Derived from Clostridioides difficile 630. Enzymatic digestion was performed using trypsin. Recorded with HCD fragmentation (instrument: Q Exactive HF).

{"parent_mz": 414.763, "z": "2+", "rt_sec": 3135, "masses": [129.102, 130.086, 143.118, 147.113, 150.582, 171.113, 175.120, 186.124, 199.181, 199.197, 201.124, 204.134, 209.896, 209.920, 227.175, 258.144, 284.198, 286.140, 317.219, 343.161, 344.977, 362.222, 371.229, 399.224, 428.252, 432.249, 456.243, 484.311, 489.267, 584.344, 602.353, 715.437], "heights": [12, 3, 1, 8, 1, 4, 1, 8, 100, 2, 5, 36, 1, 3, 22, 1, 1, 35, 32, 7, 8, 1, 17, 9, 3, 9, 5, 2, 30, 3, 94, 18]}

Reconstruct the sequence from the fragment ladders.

The precursor at m/z 414.763 with charge 2+ has a neutral mass of 827.511 Da.

y series read C-terminus first; origin at water plus a proton (19.018):
y1 147.113: +128.095 = K
y2 204.134: +57.021 = G
y3 317.219: +113.085 = L/I
y4 432.249: +115.030 = D
y5 489.267: +57.018 = G
y6 602.353: +113.086 = L/I
y7 715.437: +113.084 = L/I
From the last y ion to the intact peptide (MH+): 113.08 = L/I

This spectrum was matched to IIIGDIGK, which has a computed mass of 827.512 Da. These steps cannot tell L from I.

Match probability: 99%
Peak assignments:
* 129.10 = y(1)-H2O
* 130.09 = y(1)-NH3
* 143.12 = internal IG-CO
* 147.11 = y(1)
* 171.11 = internal IG
* 186.12 = y(2)-H2O
* 199.18 = a(2)
* 204.13 = y(2)
* 227.18 = b(2)
* 284.20 = internal IIG
* 286.14 = internal IGD
* 317.22 = y(3)
* 343.16 = internal GDIG
* 399.22 = internal IIGD
* 432.25 = y(4)
* 489.27 = y(5)
* 584.34 = y(6)-H2O
* 602.35 = y(6)
* 715.44 = y(7)